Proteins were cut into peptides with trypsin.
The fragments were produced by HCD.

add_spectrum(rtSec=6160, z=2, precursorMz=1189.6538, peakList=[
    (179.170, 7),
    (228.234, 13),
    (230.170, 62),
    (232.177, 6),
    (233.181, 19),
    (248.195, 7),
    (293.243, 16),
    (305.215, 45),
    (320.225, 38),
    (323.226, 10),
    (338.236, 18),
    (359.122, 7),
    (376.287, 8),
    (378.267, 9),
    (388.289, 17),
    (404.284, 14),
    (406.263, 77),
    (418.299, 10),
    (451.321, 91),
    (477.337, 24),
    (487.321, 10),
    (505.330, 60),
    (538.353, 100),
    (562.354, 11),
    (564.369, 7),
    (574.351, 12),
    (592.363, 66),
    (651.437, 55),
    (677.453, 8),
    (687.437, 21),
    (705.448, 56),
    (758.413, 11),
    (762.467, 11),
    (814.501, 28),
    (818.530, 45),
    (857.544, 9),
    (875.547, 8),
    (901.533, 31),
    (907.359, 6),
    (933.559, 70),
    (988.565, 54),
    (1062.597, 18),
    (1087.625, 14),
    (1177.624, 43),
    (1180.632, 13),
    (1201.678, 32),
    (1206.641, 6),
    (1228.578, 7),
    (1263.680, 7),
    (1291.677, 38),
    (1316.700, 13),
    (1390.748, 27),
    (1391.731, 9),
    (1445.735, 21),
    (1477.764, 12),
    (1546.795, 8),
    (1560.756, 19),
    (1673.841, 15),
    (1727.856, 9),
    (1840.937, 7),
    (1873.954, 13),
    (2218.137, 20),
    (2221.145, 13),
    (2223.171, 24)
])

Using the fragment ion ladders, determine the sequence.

Precursor m/z 1189.6538 at 2+ works out to 2377.293 Da neutral mass.

The y ladder begins at 19.018 (water plus a proton) and is read from the C-terminus:
y1 451.321: +432.303 = K(+304.21)
y2 538.353: +87.032 = S
y3 651.437: +113.084 = L/I
y4 814.501: +163.064 = Y
y5 901.533: +87.032 = S
y6 988.565: +87.032 = S
y7 1087.625: +99.060 = V
y8 1201.678: +114.053 = N
y9 1316.700: +115.022 = tentatively D
y10 1445.735: +129.035 = E
y11 1560.756: +115.021 = D
y12 1673.841: +113.085 = L/I
y14 1873.954: +200.113 = a mass that would fit L/I + S, or T + V
MH+ exceeds the last y ion by 504.35, corresponding to a gap that this step does not resolve

b-ion series, N-terminus onward, starting at 1.007 (a proton):
b1 406.263: +405.256 = T with the terminal +304.21
b2 505.330: +99.067 = V
b3 592.363: +87.033 = S
b4 705.448: +113.085 = L/I
b5 818.530: +113.082 = L/I
b6 933.559: +115.029 = D
b7 1062.597: +129.038 = E
b8 1177.624: +115.027 = tentatively D
b9 1291.677: +114.053 = N
b10 1390.748: +99.071 = V
b11 1477.764: +87.016 = S
b13 1727.856: +250.092 = a mass that would fit S + Y
b14 1840.937: +113.081 = L/I
From the end of the b ladder to the whole peptide (MH+, less water): 519.35 = a mass that would fit K(+304.21) + S

The steps fix [TMTpro]-TVSLLDE[115.027]NVSSYLSK[TMTpro], where a mass stands for residues that they leave open. L stands for leucine or isoleucine, which have the same mass.

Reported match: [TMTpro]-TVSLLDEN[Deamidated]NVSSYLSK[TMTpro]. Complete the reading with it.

N[Deamidated] weighs 115.027, for the gap of 115.027.
The peptide's calculated mass is 2377.287 Da.

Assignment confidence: 98%
Annotation:
305.22	intact tag
359.12	internal-EN[Deamidated]N
378.27	a1
406.26	b1
451.32	y1
477.34	a2
487.32	b2-H2O
505.33	b2
538.35	y2
564.37	a3
574.35	b3-H2O
592.36	b3
651.44	y3
677.45	a4
687.44	b4-H2O
705.45	b4
814.50	y4
818.53	b5
901.53	y5
933.56	b6
988.57	y6
1062.60	b7
1087.63	y7
1177.62	b8
1180.63	p-H2O++
1201.68	y8
1263.68	a9
1291.68	b9
1316.70	y9
1390.75	b10
1445.74	y10
1477.76	b11
1546.80	b12-H2O
1560.76	y11
1673.84	y12
1727.86	b13
1840.94	b14
1873.95	y14